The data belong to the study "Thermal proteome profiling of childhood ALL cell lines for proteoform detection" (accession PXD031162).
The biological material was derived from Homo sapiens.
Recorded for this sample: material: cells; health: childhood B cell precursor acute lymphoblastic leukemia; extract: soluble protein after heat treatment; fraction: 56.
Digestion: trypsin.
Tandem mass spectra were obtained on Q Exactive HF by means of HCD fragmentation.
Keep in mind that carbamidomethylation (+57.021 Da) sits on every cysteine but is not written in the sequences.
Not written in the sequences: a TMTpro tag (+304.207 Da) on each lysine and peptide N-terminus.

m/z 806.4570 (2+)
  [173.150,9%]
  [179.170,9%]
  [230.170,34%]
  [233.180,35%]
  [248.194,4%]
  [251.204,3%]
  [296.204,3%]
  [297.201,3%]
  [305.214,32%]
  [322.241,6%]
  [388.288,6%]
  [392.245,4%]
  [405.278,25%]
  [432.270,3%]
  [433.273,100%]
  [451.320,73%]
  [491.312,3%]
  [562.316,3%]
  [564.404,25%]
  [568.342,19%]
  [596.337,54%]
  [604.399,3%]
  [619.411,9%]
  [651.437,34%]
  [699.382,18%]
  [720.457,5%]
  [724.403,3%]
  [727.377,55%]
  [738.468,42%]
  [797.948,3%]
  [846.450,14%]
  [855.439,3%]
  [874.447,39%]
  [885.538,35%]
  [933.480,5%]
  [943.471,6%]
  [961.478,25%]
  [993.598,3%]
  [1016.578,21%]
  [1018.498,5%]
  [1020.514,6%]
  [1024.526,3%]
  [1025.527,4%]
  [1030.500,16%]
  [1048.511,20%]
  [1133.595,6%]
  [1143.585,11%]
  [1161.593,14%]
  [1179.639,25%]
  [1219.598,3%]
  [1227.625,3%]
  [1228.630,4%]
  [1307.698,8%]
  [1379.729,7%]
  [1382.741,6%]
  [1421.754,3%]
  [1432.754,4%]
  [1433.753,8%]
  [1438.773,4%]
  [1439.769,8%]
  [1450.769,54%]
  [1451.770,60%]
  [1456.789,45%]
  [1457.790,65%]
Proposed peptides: {"QYMFSSLK": "confident, 99%"}
PTMs: only the fixed ones | Formula: C62[13C]14H120N12[15N]4O19S | Backbone bonds with an ion: 7 of 7 | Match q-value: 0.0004 | Organism: Homo sapiens | Neutral mass: 1610.899 Da | Stretches of unproven order: none
Identified fragments:
m/z 451.320: y1
m/z 564.404: y2
m/z 651.437: y3
m/z 738.468: y4
m/z 885.538: y5
m/z 1016.578: y6
m/z 1179.639: y7
m/z 433.273: b1
m/z 596.337: b2
m/z 727.377: b3
m/z 874.447: b4
m/z 961.478: b5
m/z 1048.511: b6
m/z 1161.593: b7
m/z 720.457: y4-18
m/z 943.471: b5-18
m/z 1030.500: b6-18
m/z 1143.585: b7-18
m/z 405.278: a1
m/z 568.342: a2
m/z 699.382: a3
m/z 846.450: a4
m/z 933.480: a5
m/z 1020.514: a6
m/z 1133.595: a7
m/z 797.948: parent-17^2
m/z 305.214: cleaved tag